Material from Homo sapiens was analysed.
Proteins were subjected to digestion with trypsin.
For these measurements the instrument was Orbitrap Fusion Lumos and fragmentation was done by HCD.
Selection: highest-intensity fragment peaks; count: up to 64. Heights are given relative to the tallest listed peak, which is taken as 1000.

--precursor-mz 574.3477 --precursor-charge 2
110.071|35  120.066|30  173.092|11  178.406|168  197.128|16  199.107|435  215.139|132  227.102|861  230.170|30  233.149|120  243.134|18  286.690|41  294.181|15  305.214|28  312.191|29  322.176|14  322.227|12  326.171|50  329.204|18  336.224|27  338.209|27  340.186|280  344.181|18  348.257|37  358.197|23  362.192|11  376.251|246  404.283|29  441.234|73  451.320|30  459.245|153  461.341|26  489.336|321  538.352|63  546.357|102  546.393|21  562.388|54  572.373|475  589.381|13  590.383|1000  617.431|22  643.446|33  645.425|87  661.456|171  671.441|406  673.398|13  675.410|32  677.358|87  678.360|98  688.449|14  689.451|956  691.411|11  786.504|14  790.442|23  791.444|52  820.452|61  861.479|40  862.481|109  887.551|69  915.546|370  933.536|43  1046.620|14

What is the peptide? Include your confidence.
(tmtpro)-ALTVPELT
How sure: 99%

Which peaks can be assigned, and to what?
y1 +T (120.066), y2 +L (233.149), y3 +E (362.192), y4 +P (459.245), b1 +(tmtpro)-A (376.251), b2 +L (489.336), b3 +T (590.383), b4 +V (689.451), b5 +P (786.504), b6 +E (915.546), y2-18 (215.139), y3-18 (344.181), y4-18 (441.234), b3-18 (572.373), b4-18 (671.441), a1 (348.257), a2 (461.341), a3 (562.388), a4 (661.456), a6 (887.551), internal-VP (197.128), internal-PE-28 (199.107), internal-PE (227.102), internal-EL (243.134), internal-PEL-18 (322.176), internal-VPE (326.171), internal-PEL (340.186), tag ion (305.214)

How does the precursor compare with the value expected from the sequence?
The theoretical value, m/z 574.3483, yields a relative error of -1.1 ppm.

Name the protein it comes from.
Tubulin beta-3 chain (TUBB3, Q13509), residues 283 to 290; the same sequence is also encoded elsewhere (other genes: 6).

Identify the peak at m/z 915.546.
You are looking at b6 at m/z 915.546, which corresponds to the first 6 residues (ALTVPE), charge 1+.